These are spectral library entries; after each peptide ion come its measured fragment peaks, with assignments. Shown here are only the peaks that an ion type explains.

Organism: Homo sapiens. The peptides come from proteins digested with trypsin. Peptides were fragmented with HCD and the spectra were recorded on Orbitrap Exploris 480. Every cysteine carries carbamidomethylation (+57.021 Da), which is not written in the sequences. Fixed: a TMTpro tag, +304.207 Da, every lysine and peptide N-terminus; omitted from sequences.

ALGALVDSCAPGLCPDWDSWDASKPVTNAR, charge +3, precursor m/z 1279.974
[155.081] 11 = internal PG
[175.118] 24 = y1
[246.155] 11 = y2
[268.165] 14 = internal PGL
[305.213] 26 = tag ion
[360.197] 8 = y3
[376.251] 46 = b1
[428.195] 21 = internal PGLC
[461.246] 10 = y4
[489.334] 34 = b2
[514.192] 11 = internal PDWD
[546.357] 12 = b3
[617.393] 70 = b4
[624.371] 45 = y9^2+
[640.274] 10 = internal PGLCPD
[640.341] 8 = y6-NH3
[657.366] 100 = y6
[681.883] 10 = y10^2+
[730.476] 81 = b5
[818.440] 41 = y12^2+
[829.543] 62 = b6
[944.571] 66 = b7
[968.992] 32 = y14^2+
[1031.604] 18 = b8
[1075.032] 30 = y16^2+
[1155.045] 14 = y17^2+
[1163.638] 11 = a9
[1173.622] 16 = b9-H2O
[1176.699] 16 = y8
[1191.637] 23 = b9
[1234.679] 9 = a10
[1247.735] 35 = y9
[1262.672] 62 = b10
[1288.629] 43 = y20^2+
[1324.152] 9 = y21^2+
[1362.764] 22 = y10
[1447.676] 11 = y23^2+
[1548.834] 10 = y11
[1635.877] 26 = y12
[2149.062] 13 = y16
Reliability: confident

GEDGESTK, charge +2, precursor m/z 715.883
[305.214] 57 = tag ion
[362.235] 54 = b1
[451.320] 100 = y1
[552.367] 37 = y2
[639.398] 48 = y3
[663.327] 31 = b4
[750.433] 20 = y4-H2O
[768.440] 19 = y4
[792.369] 50 = b5
[879.401] 39 = b6
[980.450] 42 = b7
Reliability: confident

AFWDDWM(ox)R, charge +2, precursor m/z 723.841
[120.080] 43 = Imm-F
[158.092] 9 = y1-NH3
[159.091] 34 = Imm-W
[175.118] 57 = y1
[258.155] 6 = y2-CH4SO
[305.214] 31 = tag ion
[348.256] 8 = a1
[376.251] 25 = b1
[444.234] 67 = y3-CH4SO
[508.232] 12 = y3
[523.318] 18 = b2
[559.261] 39 = y4-CH4SO
[623.259] 7 = y4
[691.842] 100 = parent-CH4SO^2+
[824.424] 18 = b4
[860.368] 7 = y6-CH4SO
[939.451] 47 = b5
[1007.435] 9 = y7-CH4SO
[1097.533] 16 = a6
[1125.528] 7 = b6
Reliability: confident